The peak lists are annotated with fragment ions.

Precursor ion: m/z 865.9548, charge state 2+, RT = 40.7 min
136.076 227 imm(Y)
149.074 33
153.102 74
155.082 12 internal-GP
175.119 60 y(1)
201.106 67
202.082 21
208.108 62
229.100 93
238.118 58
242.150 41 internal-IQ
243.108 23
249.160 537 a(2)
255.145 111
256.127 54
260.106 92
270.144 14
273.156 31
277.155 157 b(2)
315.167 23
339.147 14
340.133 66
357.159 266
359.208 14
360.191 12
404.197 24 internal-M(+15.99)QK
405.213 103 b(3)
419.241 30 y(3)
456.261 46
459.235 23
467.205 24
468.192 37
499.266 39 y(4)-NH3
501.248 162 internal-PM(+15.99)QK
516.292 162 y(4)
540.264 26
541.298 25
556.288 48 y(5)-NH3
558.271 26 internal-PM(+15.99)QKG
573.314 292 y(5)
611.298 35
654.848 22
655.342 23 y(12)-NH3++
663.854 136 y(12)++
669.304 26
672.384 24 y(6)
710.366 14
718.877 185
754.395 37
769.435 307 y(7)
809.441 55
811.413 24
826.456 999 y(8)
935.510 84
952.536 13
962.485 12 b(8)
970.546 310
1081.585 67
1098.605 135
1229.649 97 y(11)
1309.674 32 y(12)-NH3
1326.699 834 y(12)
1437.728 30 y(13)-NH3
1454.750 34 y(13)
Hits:
  YIQPM(+15.99)QKGPVGPPFR - very strong, 99%
Formula: C80H123N21O20S | Calculated monoisotopic mass: 1729.8974 Da | Mass error: -1.4 ppm | Explained intensity: 66% | Protein match: Collagen alpha-2(VIII) chain (COL8A2, P25067) | Location: 43-57 | Species: Homo sapiens

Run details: The analysed material came from Homo sapiens. The proteins were cleaved with trypsin. Frag. method: HCD.